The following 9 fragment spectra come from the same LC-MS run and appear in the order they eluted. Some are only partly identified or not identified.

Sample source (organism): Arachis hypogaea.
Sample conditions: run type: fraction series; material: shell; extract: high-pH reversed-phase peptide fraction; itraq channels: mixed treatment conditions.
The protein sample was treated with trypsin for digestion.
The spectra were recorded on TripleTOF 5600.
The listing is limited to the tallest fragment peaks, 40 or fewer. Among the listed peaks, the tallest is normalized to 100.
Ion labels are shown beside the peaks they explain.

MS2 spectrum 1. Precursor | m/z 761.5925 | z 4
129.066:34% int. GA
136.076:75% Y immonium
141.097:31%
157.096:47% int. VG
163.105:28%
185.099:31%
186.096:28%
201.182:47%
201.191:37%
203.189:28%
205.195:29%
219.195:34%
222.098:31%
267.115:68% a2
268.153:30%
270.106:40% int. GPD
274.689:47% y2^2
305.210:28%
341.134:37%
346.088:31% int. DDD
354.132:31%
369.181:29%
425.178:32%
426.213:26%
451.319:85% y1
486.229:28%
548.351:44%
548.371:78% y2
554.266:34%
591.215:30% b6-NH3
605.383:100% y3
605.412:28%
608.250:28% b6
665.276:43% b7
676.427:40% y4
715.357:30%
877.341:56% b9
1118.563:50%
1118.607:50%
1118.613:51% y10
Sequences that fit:
1. MYQGGAGPDVGGAGAGDDDYAPSGGSGAGPK[iTRAQ8plex]: fairly high, 90%
Mass error: -5.2 ppm
Explained intensity: 52%
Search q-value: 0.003
Source protein: Heat shock cognate 70 kDa protein (Ahy_A06g027863, A0A445CQ19)
Species: Arachis hypogaea
Residues whose order the peaks leave open: M1-A6, P8-D9, V10-A21, P22-G27

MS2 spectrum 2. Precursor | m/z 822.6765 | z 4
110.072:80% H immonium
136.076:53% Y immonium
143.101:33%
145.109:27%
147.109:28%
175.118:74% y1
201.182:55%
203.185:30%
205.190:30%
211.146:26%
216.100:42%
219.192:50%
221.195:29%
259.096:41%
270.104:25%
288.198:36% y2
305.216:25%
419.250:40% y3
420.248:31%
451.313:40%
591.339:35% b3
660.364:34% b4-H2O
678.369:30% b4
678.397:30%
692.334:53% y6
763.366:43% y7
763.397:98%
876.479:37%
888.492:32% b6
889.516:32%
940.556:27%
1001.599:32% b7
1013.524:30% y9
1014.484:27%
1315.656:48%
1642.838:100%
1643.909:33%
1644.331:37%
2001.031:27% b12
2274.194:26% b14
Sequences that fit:
1. [iTRAQ8plex]-GTQSPIIK[iTRAQ8plex]DEYC[Carbamidomethyl]LC[Carbamidomethyl]HLATGDMLR with an M+1 precursor: high, 99%
Explained intensity: 39%
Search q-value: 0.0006
Residues whose order the peaks leave open: G1-Q3, P5-I6, K8-C12, L13-C14, H15-L16, T18-D20

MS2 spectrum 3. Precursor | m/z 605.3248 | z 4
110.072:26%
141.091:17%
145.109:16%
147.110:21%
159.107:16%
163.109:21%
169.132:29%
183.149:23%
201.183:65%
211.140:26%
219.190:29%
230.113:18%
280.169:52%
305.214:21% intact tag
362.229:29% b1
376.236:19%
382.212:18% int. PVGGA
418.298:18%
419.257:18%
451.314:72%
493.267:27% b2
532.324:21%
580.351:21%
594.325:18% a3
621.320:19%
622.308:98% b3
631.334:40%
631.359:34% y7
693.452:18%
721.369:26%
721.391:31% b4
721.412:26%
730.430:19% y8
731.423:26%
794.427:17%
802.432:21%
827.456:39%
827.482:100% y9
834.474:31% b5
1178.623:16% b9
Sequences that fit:
1. [iTRAQ8plex]-GMEVIDTGAP[Oxidation]LSVPVGGATLGR with an M+1 precursor: low, 40%
2. other: low, 60%

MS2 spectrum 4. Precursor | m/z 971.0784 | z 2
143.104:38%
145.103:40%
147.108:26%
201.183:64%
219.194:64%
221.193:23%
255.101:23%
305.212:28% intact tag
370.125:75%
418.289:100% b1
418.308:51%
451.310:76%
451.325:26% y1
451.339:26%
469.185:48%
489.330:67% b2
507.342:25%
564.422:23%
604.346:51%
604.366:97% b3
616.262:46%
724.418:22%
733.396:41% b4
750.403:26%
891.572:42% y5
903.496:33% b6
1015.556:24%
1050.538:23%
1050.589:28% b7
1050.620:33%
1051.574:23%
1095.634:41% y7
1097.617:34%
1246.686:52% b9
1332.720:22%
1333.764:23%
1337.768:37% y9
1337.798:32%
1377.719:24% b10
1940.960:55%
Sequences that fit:
1. [iTRAQ8plex]-LAN[Deamidated]EIGFPVMIK[iTRAQ8plex]: high, 99%
Mass error: +8.0 ppm
Explained intensity: 38%
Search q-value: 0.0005
Residues whose order the peaks leave open: P8-V9

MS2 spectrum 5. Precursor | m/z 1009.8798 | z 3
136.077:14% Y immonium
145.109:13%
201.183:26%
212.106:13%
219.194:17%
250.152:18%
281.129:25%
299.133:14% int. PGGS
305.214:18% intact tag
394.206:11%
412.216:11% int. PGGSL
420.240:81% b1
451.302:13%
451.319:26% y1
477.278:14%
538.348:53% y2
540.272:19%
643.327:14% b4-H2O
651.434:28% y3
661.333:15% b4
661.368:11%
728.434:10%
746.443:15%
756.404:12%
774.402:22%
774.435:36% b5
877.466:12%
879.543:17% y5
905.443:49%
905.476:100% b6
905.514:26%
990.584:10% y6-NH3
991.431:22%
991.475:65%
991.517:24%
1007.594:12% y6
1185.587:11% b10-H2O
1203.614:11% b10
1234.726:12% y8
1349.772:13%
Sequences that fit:
1. [iTRAQ8plex]-N[Deamidated]GPSLMPGGSLQAYNNIQDILSK[iTRAQ8plex] with an M+1 precursor: fairly high, 90%
Explained intensity: 52%
Residues whose order the peaks leave open: G2-S4, P7-S10, L11-N15, N16-I17, D19-I20

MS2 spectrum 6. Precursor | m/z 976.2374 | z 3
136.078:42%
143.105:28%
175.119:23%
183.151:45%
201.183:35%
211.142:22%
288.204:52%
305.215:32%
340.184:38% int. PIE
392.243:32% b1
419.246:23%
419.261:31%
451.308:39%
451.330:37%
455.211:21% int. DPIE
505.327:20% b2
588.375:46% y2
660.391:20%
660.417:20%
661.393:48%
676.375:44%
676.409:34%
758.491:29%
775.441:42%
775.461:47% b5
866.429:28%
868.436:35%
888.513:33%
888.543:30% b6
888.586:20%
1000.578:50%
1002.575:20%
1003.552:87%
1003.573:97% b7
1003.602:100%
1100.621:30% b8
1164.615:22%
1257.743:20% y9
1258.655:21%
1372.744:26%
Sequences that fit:
1. [iTRAQ8plex]-SLGNVIDPIEVIN[Deamidated]GISLEGLHK[iTRAQ8plex]: low, 45%
2. [iTRAQ8plex]-SLGNVIDPIEVINGISLEGLHK[iTRAQ8plex] with an M+1 precursor: low, 40%
Either deamidation, or the instrument picked a heavier isotope.

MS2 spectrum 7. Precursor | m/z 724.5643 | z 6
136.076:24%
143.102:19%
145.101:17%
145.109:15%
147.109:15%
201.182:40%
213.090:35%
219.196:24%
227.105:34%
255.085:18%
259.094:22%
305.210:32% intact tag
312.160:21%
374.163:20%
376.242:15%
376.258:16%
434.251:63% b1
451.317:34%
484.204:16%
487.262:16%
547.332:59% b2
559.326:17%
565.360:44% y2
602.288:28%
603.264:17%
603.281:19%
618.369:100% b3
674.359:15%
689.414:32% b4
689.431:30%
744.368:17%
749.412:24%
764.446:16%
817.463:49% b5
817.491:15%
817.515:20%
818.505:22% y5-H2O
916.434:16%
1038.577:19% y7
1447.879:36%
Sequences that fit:
1. [iTRAQ8plex]-ELAAQPDVDGFLVGGASLK[iTRAQ8plex]PEFIDIIN[Deamidated]SATVK[iTRAQ8plex]N: very low, 35%
2. [iTRAQ8plex]-ELAAQPDVDGFLVGGASLK[iTRAQ8plex]PEFIDIINSATVK[iTRAQ8plex]N with an M+1 precursor: very low, 20%
3. other: low, 45%
Either deamidation, or the instrument picked a heavier isotope.

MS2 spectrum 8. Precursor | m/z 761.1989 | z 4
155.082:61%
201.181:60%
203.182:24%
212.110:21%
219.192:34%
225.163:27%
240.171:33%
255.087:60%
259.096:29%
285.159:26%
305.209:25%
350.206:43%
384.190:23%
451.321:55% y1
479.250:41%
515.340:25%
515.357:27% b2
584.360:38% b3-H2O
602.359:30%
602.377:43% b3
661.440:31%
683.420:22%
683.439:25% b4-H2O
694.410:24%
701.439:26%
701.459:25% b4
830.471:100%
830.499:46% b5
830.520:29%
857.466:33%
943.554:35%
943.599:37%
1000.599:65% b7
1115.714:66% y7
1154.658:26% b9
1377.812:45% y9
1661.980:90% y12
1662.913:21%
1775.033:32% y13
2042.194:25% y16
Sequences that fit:
1. [iTRAQ8plex]-PLSVELGPGILGNIFDGIQRPLK[iTRAQ8plex]: high, 99%
Mass error: -7.7 ppm
Explained intensity: 40%
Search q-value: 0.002
Source protein: V-type proton ATPase catalytic subunit A (Ahy_A04g021649, A0A445DLJ6)
Species: Arachis hypogaea
Residues whose order the peaks leave open: P1-L2, L6-G7, P8-G9, G12-I14, F15-D16, G17-L22

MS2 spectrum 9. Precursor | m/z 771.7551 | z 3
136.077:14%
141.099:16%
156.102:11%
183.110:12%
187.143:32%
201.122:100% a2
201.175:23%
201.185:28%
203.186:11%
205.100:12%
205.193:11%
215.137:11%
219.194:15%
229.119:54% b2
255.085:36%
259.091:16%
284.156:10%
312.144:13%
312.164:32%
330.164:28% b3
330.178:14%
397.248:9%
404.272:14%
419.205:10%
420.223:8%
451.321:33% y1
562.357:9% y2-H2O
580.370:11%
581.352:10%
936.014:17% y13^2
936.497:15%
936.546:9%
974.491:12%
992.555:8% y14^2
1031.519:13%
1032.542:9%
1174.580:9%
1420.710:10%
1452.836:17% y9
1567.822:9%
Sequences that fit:
1. DITLGFVDLLRDDFIEK[iTRAQ8plex]: fairly high, 90%
Mass error: -5.9 ppm
Explained intensity: 36%
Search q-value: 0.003
Residues whose order the peaks leave open: D1-I2, G5-D8, L9-E16